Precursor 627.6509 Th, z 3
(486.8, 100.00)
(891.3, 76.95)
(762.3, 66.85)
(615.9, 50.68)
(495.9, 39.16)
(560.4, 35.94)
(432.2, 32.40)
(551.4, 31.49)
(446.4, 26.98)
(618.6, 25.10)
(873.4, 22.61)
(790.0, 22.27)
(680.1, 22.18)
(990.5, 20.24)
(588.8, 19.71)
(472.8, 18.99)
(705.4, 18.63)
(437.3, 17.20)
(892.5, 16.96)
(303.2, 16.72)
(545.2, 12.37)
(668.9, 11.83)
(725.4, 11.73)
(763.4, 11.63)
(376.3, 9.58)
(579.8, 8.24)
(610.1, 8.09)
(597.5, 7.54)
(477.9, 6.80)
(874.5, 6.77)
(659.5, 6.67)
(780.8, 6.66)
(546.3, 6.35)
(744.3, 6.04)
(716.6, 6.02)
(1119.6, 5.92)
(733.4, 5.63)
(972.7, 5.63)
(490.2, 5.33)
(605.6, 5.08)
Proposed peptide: [TMT6plex]-FLQDGTVEGC[Carbamidomethyl]LEQR
Est. probability: 99%
Modified residues: a TMT 6/10/11-plex tag on the N-terminus and carbamidomethylation on C10
Molecular formula: C77[13C]4H130N21[15N]O27S
Calculated mass: 1879.9301 Da
Precursor error: +0.4 ppm
Backbone bonds with an ion: 8 of 13
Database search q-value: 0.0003
Protein match: C2 domain-containing protein 5 (C2CD5, Q86YS7)
Measured neutral mass: 1879.931 Da
Peak annotations: 303.2 y2 | 432.2 y3 | 446.4 y7^2 | 486.8 b7-18^2 or y8-18^2 | 490.2 b2 | 495.9 y8^2 or b7^2 | 545.2 y4 | 551.4 b8-18^2 | 560.4 b8^2 | 579.8 b9-18^2 | 588.8 b9^2 | 668.9 b10^2 | 705.4 y5 | 725.4 b11^2 | 733.4 b4 | 762.3 y6 | 763.4 y6 M+1 | 780.8 b12-18^2 | 790.0 b12^2 | 873.4 b6-18 or y7-18 | 891.3 y7 or b6 | 990.5 b7 or y8 | 1119.6 b8

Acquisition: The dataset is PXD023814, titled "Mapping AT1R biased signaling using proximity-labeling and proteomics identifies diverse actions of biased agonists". Species of origin: Homo sapiens. Experimental condition: material: cells (streptavidin-enriched proximity-labeled proteins); genotype: doxycycline-inducible AT1R-APEX overexpression; extract: biotin-streptavidin enrichment; method: TMT multiplexed labeling, Orbitrap. Proteins were cut into peptides with trypsin. Method used for fragmentation: CID. Fragment masses are of low resolution, good to about 0.5 m/z.